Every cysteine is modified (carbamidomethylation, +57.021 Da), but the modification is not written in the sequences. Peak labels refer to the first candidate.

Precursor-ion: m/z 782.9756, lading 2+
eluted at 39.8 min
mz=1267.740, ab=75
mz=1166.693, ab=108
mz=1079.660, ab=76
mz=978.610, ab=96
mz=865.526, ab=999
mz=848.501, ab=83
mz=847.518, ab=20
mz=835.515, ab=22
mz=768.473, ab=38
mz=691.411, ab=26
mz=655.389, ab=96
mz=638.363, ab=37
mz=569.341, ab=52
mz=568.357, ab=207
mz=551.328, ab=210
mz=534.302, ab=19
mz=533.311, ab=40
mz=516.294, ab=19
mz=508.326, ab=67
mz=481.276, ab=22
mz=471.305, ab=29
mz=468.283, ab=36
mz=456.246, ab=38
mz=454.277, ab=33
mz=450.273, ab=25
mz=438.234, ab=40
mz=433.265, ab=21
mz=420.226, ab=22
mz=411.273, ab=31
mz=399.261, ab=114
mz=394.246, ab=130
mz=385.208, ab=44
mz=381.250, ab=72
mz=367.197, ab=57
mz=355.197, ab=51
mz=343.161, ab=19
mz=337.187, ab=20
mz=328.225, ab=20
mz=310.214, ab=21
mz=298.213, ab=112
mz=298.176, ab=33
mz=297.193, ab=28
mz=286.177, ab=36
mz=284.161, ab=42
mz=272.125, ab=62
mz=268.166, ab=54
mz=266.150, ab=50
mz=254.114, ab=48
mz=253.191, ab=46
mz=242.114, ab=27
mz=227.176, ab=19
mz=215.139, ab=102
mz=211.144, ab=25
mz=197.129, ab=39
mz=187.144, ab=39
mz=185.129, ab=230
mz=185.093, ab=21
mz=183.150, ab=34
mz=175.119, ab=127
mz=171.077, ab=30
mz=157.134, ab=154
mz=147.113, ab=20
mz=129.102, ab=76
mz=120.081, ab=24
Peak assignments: {"175.119": "y1 +R", "471.305": "y4 +PAK", "568.357": "y5 +P", "655.389": "y6 +S", "768.473": "y7 +L", "865.526": "y8 +P", "433.265": "y8^2+", "978.610": "y9 +I", "1079.660": "y10 +T", "1166.693": "y11 +S", "1267.740": "y12 +T", "185.129": "b2 +AL", "298.213": "b3 +L", "399.261": "b4 +T", "454.277": "y4-NH3", "551.328": "y5-NH3", "638.363": "y6-NH3", "847.518": "y8-H2O", "848.501": "y8-NH3", "381.250": "b4-H2O", "468.283": "b5-H2O", "157.134": "a2", "183.150": "int(IP-CO)", "185.093": "int(SP)", "187.144": "int(LT-CO)", "197.129": "int(LT-H2O)", "211.144": "int(IP)", "215.139": "int(LT)", "227.176": "int(LL)", "266.150": "int(PPA)", "297.193": "int(PAK)", "298.176": "int(PLS)", "310.214": "int(LLT-H2O)", "328.225": "int(LLT)", "394.246": "int(PPAK)"}
Candidates, best first: {"ALLTSTIPLSPPAKR": "99%"}
PTMs: none
Molecular formula: C71H125N19O20
Precursor mass error: +1.2 ppm

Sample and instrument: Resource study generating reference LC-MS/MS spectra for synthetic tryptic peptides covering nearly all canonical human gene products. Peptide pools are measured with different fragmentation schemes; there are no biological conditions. Sample details: run type: standard. For these spectra the fragmentation method was HCD. Sample: chemically synthesised peptides.